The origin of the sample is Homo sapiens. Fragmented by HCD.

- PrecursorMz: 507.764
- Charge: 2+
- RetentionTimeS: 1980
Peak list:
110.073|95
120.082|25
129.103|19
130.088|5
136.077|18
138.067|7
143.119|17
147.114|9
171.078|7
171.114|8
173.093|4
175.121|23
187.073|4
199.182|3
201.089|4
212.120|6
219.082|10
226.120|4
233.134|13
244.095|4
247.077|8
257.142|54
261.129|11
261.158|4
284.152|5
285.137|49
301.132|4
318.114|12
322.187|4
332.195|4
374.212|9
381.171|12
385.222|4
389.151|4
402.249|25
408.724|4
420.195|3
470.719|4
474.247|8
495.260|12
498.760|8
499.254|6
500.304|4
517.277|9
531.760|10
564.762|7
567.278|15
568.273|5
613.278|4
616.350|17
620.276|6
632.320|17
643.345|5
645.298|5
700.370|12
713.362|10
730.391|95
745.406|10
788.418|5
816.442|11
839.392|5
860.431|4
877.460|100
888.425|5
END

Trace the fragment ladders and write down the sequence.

For the precursor at m/z 507.764 in charge state 2+, the neutral mass is 1013.513 Da.

Stepping through the y ions from the C-terminus, beginning from water plus a proton (19.018):
y1 175.121: +156.103 = R
y3 402.249: +227.128 = possibly A + R, or L/I + N, or Q + V (order not shown)
y4 517.277: +115.028 = D
y5 616.350: +99.073 = V
y6 730.391: +114.041 = N
y7 877.460: +147.069 = F
MH+ exceeds the last y ion by 137.06, corresponding to H

Start at 1.007 (a proton) and follow the b series from the N-terminus:
b2 285.137: +284.130 = possibly F + H (order not shown)
b(n) 613.278: +328.141 = an unassigned stretch
Mass difference, last b ion to MH+ minus H2O: 383.23 = an unassigned stretch

Partial sequence: HFNVD(227.128 Da)R.

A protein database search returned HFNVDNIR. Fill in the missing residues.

NI accounts for the 227.128 gap (calc. 227.127).
Whole peptide: calculated 1013.504 Da, measured 1013.513.

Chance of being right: 0.99
Peak labels: 110.073: imm H, 120.082: imm F, 175.121: y1, 257.142: a2, 285.137: b2, 381.171: b3-H2O, 385.222: y3-NH3, 402.249: y3, 498.760: p-H2O 2+, 499.254: p-NH3 2+, 517.277: y4, 613.278: b5, 616.350: y5, 713.362: y6-NH3, 730.391: y6, 860.431: y7-NH3, 877.460: y7